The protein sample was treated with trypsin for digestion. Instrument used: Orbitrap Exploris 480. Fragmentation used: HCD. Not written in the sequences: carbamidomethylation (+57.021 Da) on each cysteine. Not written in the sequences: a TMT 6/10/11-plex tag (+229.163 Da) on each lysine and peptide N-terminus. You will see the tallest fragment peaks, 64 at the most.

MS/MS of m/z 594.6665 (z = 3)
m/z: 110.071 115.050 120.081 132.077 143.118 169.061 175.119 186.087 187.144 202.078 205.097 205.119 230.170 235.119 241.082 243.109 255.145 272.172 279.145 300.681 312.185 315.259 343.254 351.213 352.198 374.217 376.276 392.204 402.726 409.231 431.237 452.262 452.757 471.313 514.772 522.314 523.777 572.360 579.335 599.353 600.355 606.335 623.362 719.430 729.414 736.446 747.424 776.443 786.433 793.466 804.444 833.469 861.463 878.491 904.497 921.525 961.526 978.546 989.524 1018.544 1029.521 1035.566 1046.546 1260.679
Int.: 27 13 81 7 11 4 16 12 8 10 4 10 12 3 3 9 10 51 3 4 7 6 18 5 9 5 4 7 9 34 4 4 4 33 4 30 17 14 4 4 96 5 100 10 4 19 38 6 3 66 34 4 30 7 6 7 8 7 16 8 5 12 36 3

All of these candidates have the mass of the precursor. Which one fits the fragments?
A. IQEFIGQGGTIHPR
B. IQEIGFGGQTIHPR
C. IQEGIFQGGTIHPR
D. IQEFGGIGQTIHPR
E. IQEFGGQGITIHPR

E, namely IQEFGGQGITIHPR.

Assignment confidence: confident
Peak labels:
110.071 → Imm-H
115.050 → internal GG
120.081 → Imm-F
175.119 → y1
186.087 → internal GQ
205.097 → internal FG
205.119 → y3^2+
230.170 → tag ion
235.119 → internal HP
243.109 → internal GGQ
255.145 → y2-NH3
272.172 → y2
312.185 → y5^2+
315.259 → a1
343.254 → b1
352.198 → internal TIH
392.204 → y3-NH3
409.231 → y3
452.262 → y8-H2O^2+
452.757 → y8-NH3^2+
471.313 → b2
522.314 → y4
572.360 → a3
600.355 → b3
606.335 → y5-NH3
623.362 → y5
719.430 → a4
729.414 → b4-H2O
736.446 → y6
747.424 → b4
776.443 → y7-NH3
786.433 → b5-H2O
793.466 → y7
804.444 → b5
833.469 → a6
861.463 → b6
904.497 → y8-NH3
921.525 → y8
961.526 → y9-NH3
978.546 → y9
989.524 → b7
1018.544 → y10-NH3
1029.521 → b8-NH3
1035.566 → y10
1046.546 → b8
1260.679 → b10